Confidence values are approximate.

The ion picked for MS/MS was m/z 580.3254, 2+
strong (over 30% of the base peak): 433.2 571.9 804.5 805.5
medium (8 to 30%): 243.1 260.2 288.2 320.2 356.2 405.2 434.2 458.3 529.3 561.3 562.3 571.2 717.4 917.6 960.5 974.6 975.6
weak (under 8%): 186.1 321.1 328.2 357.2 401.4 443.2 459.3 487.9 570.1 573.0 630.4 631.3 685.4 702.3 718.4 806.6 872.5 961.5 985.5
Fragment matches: b2 = 186.1 | b3 = 243.1 | y2 = 288.2 | a4 = 328.2 | b4 = 356.2 | b4 iso1 = 357.2 | y3 = 401.4 | b5 = 443.2 | y4 = 458.3 | y10++ = 487.9 | y5 = 529.3 | precursor-H2O++ = 571.2 | y6 = 630.4 | b7 = 631.3 | b8-NH3 = 685.4 | b8 = 702.3 | y7 = 717.4 | y7 iso1 = 718.4 | y8 = 804.5 | y8 iso1 = 805.5 | b10 = 872.5 | y9 = 917.6 | y10 = 974.6 | y10 iso1 = 975.6 | b11 = 985.5
Top candidate: NAGLSSTAGLLR
How sure: confident, 99%
PTMs: none
Calculated monoisotopic mass: 1158.6357 Da
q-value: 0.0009
Cleavage: one end was not made by the enzyme

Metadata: Sample species: Homo sapiens. Protein cleavage by trypsin. Data were collected with CID fragmentation on LTQ Orbitrap Velos. Fragments were measured at unit resolution, so match them within 0.5 m/z.